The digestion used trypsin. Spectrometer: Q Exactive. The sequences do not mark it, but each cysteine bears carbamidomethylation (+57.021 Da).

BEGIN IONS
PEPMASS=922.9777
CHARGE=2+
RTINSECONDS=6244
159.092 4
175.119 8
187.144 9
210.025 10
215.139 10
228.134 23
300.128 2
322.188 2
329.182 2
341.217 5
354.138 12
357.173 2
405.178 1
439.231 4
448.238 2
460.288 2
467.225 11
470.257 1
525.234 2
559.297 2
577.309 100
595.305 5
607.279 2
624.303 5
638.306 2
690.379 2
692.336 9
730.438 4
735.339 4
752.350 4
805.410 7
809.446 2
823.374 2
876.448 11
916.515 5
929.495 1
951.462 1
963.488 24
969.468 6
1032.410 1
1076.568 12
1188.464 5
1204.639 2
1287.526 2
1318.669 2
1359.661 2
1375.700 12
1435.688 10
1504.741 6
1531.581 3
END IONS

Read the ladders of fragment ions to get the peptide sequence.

Neutral precursor mass: 1843.941 Da, from m/z 922.9777 at charge 2+.

Reading from the C-terminal end, the y series starts at water plus a proton (19.018):
y1 175.119: +156.101 = R
y2 322.188: +147.069 = F
y? 577.309: +255.121 = residues left unassigned
y? 692.336: +115.027 = D
y? 805.410: +113.074 = L/I
y? 876.448: +71.038 = A
y? 963.488: +87.040 = S
y? 1076.568: +113.080 = L/I
y? 1204.639: +128.071 = Q
y? 1318.669: +114.030 = N
y? 1375.700: +57.031 = G
y? 1504.741: +129.041 = E
From: last y ion; to: whole peptide (MH+); difference: 340.21 = residues left unassigned

The b ions, taken from the N-terminus, build up from a proton (1.007):
b2 228.134: +227.127 = possibly A + R, or L/I + N, or Q + V
b3 341.217: +113.083 = L/I
b4 470.257: +129.040 = E

What the steps support is [gap 227.127]LEGNQLSALD[gap 255.121]FR; they leave the rest open. Mass does not tell L from I, so L stands for either.

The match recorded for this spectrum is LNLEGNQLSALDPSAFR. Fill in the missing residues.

LN accounts for the 227.127 gap (calc. 227.127).
PSA accounts for the 255.121 gap (calc. 255.122).
Peptide mass: 1843.943 Da (calculated).

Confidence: almost certain, 99%
Interpreted peaks: 175.119 -> y1 | 228.134 -> b2 | 300.128 -> internal GNQ | 322.188 -> y2 | 329.182 -> internal QLS | 341.217 -> b3 | 470.257 -> b4 | 559.297 -> y5-18 | 577.309 -> y5 | 624.303 -> b6-17 | 692.336 -> y6 | 752.350 -> b7-17 | 805.410 -> y7 | 876.448 -> y8 | 963.488 -> y9 | 1076.568 -> y10 | 1204.639 -> y11 | 1318.669 -> y12 | 1375.700 -> y13 | 1435.688 -> b14-17 | 1504.741 -> y14